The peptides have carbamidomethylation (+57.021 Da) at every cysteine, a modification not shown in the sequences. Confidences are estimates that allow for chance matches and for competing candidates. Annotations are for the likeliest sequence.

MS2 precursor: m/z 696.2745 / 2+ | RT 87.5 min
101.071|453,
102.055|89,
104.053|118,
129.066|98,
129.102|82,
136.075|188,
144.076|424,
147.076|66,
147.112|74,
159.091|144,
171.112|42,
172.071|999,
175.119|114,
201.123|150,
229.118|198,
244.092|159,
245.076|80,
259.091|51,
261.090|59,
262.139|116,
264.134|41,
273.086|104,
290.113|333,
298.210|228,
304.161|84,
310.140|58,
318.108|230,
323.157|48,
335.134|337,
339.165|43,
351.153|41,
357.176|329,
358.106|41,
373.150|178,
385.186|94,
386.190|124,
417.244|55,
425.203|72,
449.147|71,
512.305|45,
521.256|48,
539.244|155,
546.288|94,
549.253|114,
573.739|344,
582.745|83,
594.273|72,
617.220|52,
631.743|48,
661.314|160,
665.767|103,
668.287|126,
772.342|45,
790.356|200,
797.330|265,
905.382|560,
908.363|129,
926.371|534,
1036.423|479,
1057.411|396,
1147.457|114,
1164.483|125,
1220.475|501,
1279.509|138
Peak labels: [(147.11, "y1+"), (262.14, "y2+"), (425.20, "y3+"), (539.24, "y4+"), (668.29, "y5+"), (797.33, "y6+"), (926.37, "y7+"), (1057.41, "y8+"), (1220.48, "y9+"), (172.07, "b1+"), (335.13, "b2+"), (129.10, "y1-H2O+"), (908.36, "y7-H2O+"), (318.11, "b2-NH3+"), (449.15, "b3-NH3+"), (144.08, "a1+"), (244.09, "int. EN"), (259.09, "int. EE"), (261.09, "int. ME"), (101.07, "immonium Q"), (102.06, "immonium E"), (104.05, "immonium M"), (136.08, "immonium Y")]
Shortlist:
1. [Carbamyl]-QYMEEENYDK: 0.99
Formula: C58H82N14O24S
Theoretical neutral mass: 1390.5347 Da
Matched intensity: 50%
Protein: Mitochondrial import receptor subunit TOM70 (TOMM70, O94826)
Protein positions: 303-312
Precursor neutral mass: 1390.534 Da
Residues whose order the peaks leave open: none

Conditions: Organism of origin: Homo sapiens. Sample conditions: material: cells; strain: 143B.TK- and its rho0 derivative (mixed); method: SILAC labelling, Q Exactive; silac mix: rho0 cells versus parental 143B.TK- cells; fraction: pH 3. Digestion protease: trypsin. Fragmentation: HCD.